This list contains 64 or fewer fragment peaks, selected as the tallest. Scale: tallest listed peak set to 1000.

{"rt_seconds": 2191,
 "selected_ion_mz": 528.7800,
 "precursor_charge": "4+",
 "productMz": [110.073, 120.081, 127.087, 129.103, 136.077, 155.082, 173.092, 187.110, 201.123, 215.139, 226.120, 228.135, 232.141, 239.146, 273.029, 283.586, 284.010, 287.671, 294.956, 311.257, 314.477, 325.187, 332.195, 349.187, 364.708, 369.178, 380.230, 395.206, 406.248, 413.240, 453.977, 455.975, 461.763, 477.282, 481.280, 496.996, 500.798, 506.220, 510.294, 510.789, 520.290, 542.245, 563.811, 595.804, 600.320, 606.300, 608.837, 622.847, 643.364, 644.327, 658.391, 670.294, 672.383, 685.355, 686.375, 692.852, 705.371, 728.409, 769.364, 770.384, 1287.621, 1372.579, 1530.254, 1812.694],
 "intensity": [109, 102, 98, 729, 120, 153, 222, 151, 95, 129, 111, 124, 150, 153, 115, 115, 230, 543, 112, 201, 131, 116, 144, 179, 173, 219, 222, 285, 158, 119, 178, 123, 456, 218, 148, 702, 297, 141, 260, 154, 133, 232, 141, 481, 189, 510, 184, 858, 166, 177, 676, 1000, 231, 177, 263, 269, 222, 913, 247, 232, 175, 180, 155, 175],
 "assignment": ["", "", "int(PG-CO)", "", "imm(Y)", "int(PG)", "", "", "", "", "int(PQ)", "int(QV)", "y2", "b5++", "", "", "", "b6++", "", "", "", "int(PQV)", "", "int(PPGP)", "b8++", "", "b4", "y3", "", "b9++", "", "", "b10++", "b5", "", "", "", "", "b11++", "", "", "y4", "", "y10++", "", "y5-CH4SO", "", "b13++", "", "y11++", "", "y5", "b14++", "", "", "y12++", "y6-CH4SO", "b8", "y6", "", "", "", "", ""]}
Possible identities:
1. KPPGPPPGPPPPQVVQM(+15.99)YGR, probable, 90%
Mods: oxidation on M17
Matched intensity: 53%
Cleavages seen: 13 of 19

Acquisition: Material from Homo sapiens was analysed. The protease used was trypsin. Ion dissociation was performed by HCD.